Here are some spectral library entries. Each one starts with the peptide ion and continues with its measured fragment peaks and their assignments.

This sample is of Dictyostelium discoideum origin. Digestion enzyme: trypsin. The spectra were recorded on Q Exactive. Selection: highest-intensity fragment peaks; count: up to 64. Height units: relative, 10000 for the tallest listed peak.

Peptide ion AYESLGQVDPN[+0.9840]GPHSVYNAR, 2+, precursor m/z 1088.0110
160.026 373
175.119 665 (y1)
183.585 371
196.869 382
204.086 734
207.112 1154 (a2)
235.107 1263 (b2)
246.155 430 (y2)
250.717 423
293.113 735 (internal YE)
299.170 555 (internal LGQ)
299.454 489
360.198 544 (y3)
433.170 809 (b4-H2O)
451.182 811 (b4)
523.261 1223 (y4)
536.261 481
546.258 452 (b5-H2O)
563.887 497
564.264 695 (b5)
606.347 526
606.791 1158 (y11++)
607.292 1461 (y11++ isotope)
621.285 451 (b6)
622.317 585
709.359 1343 (y6)
719.223 922
749.358 507
791.831 468
1000.497 7871 (y9)
1079.496 576 (prec-NH3++)
1115.528 1199 (y10)
1212.572 10000 (y11)
1327.591 1544 (y12)
1426.652 905 (y13)
1611.728 766 (y15)
1612.742 962 (y15 isotope)
Probability: 0.99

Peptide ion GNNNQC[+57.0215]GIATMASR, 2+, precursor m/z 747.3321
106.726 1039
124.851 875
126.528 833
138.055 2013
147.956 939
162.905 942
172.071 1238 (b2)
175.119 1611 (y1)
186.077 1121
189.087 1548
192.517 901
204.087 1356
209.269 872
209.768 10000
209.794 4946
229.095 1093 (internal NN)
262.151 2379 (y2)
268.103 1211 (b3-H2O)
269.089 1334 (b3-NH3)
286.140 3469
333.187 2681 (y3)
383.191 1985
464.229 2023 (y4)
477.134 1247
494.155 1724
511.190 1864 (b5-NH3)
528.212 1284 (b5)
565.276 3721 (y5)
636.312 8301 (y6)
749.400 1484 (y7)
768.285 1164
806.421 6987 (y8)
966.449 8843 (y9)
1077.481 1063 (y10-NH3)
1094.503 2593 (y10)
1148.788 1059
1208.548 1681 (y11)
Probability: 0.99